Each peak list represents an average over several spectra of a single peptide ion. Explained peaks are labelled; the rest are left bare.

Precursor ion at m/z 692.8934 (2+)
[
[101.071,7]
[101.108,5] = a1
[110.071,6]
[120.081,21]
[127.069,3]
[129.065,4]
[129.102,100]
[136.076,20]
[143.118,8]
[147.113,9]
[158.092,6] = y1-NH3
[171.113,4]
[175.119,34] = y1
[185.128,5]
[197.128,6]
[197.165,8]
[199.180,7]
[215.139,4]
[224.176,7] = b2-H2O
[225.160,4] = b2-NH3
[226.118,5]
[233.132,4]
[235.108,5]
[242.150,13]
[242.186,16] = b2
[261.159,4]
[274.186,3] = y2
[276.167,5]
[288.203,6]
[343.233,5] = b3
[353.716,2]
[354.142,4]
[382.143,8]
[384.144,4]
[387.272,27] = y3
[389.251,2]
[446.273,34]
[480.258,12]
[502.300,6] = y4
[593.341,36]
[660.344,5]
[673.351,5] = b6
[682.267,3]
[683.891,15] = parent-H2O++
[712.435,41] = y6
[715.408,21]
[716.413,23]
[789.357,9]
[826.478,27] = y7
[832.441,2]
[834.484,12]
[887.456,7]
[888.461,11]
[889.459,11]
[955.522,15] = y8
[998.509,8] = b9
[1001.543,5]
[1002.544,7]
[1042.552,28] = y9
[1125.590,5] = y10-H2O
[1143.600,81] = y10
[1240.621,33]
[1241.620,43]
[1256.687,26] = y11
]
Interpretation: KLTSENPIDLVR
Reliability: 99%
Also possible: -
Modifications: none
Molecular formula: C60H105N17O20
Monoisotopic mass: 1383.7722 Da
Protein: Fructose-bisphosphate aldolase class 1 (fbaB, P0A991)
Order not fixed by the main ion series: P7-I8

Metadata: The sample analysed here came from Escherichia coli. Fragmentation method: HCD.